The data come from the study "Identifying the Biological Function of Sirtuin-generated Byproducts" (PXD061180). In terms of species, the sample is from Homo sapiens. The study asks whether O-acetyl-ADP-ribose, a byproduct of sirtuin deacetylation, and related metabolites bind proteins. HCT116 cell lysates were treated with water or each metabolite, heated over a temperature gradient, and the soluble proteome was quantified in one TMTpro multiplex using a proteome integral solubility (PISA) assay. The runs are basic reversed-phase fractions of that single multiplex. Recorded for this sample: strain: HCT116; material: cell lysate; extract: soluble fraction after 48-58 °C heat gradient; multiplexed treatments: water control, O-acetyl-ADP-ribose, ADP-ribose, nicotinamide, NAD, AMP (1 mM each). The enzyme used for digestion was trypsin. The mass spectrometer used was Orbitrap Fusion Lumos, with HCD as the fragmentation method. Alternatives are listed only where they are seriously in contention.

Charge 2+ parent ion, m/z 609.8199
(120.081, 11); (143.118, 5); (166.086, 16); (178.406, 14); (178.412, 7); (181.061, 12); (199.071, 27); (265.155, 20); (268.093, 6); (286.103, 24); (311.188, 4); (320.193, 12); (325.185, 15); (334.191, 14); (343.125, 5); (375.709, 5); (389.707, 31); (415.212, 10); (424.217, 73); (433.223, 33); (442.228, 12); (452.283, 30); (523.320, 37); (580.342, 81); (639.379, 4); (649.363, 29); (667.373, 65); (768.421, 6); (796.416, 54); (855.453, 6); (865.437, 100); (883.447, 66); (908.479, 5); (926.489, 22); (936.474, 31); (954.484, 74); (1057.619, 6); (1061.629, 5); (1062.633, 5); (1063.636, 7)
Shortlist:
- (+304.21)-FAGSESAVF, 99%
Modified residues: a TMTpro tag on the N-terminus; Precursor error: -0.0 ppm; Explained intensity: 66%; Cleavages seen: 8 of 8; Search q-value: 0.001; Specificity: one end was not made by the enzyme; Residues whose order the peaks leave open: none
Marked peaks: y_1 at 166.086; y_2 at 265.155; b_1 at 452.283; b_2 at 523.320; b_3 at 580.342; b_4 at 667.373; b_5 at 796.416; b_6 at 883.447; b_7 at 954.484; b_4-H2O at 649.363; b_6-H2O at 865.437; b_7-H2O at 936.474; a_4 at 639.379; a_5 at 768.421; a_6 at 855.453; a_7 at 926.489; imm. F at 120.081